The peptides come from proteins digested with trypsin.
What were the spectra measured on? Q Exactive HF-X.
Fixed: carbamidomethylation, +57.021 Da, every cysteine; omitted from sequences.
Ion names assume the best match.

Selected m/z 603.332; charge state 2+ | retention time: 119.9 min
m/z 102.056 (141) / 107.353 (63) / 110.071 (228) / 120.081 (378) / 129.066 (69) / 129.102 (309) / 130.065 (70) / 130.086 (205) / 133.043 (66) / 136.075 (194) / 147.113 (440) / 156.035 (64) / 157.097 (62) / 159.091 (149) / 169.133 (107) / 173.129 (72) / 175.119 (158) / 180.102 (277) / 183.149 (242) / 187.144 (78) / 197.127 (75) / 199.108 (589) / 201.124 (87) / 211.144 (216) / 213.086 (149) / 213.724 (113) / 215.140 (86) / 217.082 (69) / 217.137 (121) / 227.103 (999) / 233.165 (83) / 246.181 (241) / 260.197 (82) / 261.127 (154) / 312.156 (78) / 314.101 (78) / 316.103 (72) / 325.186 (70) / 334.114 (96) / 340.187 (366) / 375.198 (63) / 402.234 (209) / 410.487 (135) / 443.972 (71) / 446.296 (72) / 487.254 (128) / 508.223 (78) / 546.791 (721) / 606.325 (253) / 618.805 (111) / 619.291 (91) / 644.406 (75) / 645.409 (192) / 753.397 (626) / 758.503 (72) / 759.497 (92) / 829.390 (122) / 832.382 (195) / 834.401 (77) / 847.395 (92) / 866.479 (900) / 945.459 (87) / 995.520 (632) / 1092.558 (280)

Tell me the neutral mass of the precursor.
Applying (m/z − 1.00728) × 2 yields 1204.649 Da.

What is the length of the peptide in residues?
10 amino acid residues.

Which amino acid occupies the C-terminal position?
Lysine, symbol K.

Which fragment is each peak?
y1 (147.113), y2 (246.181), y4 (446.296), y5 (606.325), y6 (753.397), y7 (866.479), y8 (995.520), y9 (1092.558), y9^2+ (546.791), b2 (211.144), b3 (340.187), b7 (847.395), y1-18 (129.102), y1-17 (130.086), b7-18 (829.390), a2 (183.149), internal SL-28 (173.129), internal PE-28 (199.108), internal SL (201.124), internal PE (227.103), internal PELF (487.254), internal LFCS (508.223), imm(E) (102.056), imm(F) (120.081), imm(C(cam)) (133.043)

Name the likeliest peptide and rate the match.
IPELFCSLVK
Estimated probability: 99%

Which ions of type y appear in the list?
y1, y2, y4, y5, y6, y7, y8 and y9.

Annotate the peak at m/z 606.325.
The peak at m/z 606.325 is the ion y5, which here means the last 5 residues (CSLVK), charge 1+.

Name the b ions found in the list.
b2, b3 and b7.

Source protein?
Methyltransferase domain-containing protein (DPMN_097580, A0A9D4LBD6, Dreissena polymorpha), residues 151 to 160.